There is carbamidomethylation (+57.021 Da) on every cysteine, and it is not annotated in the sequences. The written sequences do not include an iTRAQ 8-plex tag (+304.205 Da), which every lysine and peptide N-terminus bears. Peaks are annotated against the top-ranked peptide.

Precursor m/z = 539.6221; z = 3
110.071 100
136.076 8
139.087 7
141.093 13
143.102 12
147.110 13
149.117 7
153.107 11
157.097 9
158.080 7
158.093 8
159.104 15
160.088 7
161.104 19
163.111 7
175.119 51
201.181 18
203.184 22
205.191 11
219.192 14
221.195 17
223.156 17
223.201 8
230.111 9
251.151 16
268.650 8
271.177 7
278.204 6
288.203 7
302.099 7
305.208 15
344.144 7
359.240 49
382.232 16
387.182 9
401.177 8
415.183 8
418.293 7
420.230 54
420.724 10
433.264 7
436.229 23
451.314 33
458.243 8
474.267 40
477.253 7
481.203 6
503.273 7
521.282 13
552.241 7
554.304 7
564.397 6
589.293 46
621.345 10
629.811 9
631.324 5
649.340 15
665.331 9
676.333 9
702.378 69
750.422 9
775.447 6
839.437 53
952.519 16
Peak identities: no ion series assigned
Match: no peptide assigned
Precursor neutral mass: 1615.844 Da

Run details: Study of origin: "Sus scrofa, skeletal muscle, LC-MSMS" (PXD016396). Source species: Sus scrofa domesticus. Sample details: run type: fraction series; strain: Duroc x Landrace x Large White crossbred; material: longissimus dorsi skeletal muscle; multiplexed diets: control (1.31% lysine), lysine deficiency (0.83% lysine), lysine rescue, pooled reference; fraction: 8. Protease used: trypsin. Spectra from Orbitrap Fusion, fragmentation method HCD.